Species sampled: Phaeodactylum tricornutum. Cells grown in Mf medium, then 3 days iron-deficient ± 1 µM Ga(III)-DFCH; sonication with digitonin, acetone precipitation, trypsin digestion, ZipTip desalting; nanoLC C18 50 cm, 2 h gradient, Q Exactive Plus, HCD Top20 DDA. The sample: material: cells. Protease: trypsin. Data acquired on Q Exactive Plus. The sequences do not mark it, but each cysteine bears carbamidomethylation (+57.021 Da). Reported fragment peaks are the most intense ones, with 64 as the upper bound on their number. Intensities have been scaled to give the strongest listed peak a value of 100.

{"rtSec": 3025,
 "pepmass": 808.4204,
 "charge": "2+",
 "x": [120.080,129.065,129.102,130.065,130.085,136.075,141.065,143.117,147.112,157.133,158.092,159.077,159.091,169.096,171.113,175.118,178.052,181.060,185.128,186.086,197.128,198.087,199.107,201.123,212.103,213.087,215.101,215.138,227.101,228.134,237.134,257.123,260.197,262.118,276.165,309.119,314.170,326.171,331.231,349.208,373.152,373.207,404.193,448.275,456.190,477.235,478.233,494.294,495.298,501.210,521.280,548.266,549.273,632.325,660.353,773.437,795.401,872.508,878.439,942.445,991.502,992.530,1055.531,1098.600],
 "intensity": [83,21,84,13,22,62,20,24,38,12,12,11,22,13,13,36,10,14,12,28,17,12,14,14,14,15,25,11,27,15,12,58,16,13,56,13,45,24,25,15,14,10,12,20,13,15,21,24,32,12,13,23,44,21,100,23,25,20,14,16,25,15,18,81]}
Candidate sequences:
- AGQFNPEVLPDVTTK (confidence 99%)
Modifications: none
Chemical formula: C72H114N18O24
Matched intensity: 38%
Backbone bonds with an ion: 10 of 14
From protein: Protein YIF1 (PTTT1_LOCUS36415, A0A8J9SC71)
Species: Phaeodactylum tricornutum
Precursor neutral mass: 1614.826 Da
Peak labels: 120.080 imm F, 129.065 b2+, 129.102 y1-H2O+, 130.085 y1-NH3+, 147.112 y1+, 257.123 b3+, 326.171 int PEV, 349.208 y3+, 404.193 b4+, 448.275 y4+, 501.210 b5-NH3+, 660.353 y6+, 773.437 y7+, 872.508 y8+, 1098.600 y10+